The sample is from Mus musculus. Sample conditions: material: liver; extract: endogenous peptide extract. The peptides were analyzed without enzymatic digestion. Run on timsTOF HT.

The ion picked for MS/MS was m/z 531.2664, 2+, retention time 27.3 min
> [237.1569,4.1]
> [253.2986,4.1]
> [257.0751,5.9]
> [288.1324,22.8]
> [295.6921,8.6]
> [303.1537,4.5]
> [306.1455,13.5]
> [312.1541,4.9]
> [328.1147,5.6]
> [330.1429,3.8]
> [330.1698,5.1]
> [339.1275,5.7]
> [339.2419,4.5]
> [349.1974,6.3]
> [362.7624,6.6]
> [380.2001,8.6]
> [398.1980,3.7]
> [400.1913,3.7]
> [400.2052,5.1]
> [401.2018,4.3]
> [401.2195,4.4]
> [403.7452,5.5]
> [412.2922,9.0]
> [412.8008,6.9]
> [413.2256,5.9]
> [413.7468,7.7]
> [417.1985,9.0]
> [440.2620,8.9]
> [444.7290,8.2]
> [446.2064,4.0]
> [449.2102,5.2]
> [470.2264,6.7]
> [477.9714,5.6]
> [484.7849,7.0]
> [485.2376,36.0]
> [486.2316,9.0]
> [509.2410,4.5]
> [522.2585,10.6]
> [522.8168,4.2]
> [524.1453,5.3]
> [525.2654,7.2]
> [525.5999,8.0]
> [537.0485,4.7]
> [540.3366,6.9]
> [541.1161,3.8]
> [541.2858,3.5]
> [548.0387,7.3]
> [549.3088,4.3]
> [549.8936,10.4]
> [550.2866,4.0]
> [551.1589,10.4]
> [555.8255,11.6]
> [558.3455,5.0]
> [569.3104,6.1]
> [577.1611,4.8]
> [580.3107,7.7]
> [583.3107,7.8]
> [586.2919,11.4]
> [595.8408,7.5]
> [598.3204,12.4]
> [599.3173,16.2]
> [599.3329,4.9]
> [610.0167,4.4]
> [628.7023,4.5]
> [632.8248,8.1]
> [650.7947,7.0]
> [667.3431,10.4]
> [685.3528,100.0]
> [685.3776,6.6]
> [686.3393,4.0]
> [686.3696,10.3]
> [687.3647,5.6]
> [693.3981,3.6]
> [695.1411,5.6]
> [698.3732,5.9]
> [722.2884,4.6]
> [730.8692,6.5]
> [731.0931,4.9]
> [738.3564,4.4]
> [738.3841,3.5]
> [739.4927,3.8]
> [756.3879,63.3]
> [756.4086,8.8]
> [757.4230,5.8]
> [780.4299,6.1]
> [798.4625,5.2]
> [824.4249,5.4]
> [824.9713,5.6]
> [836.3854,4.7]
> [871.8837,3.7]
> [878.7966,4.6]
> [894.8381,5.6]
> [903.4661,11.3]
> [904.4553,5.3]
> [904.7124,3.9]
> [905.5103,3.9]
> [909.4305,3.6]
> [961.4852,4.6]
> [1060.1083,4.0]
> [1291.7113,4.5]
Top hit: GTFASLSELH
ID confidence: almost certain
Alternatives: none
Chemical formula: C47H72N12O16
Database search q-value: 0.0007
Fragment annotation:
288.13,b3-H2O
306.15,b3
380.20,y3-H2O
398.20,y3
417.20,internal SLSE
446.21,b5-H2O
485.24,y4
522.26,p-H2O²⁺
580.31,y5-H2O
598.32,y5
667.34,y6-H2O
685.35,y6
738.38,y7-H2O
756.39,y7
903.47,y8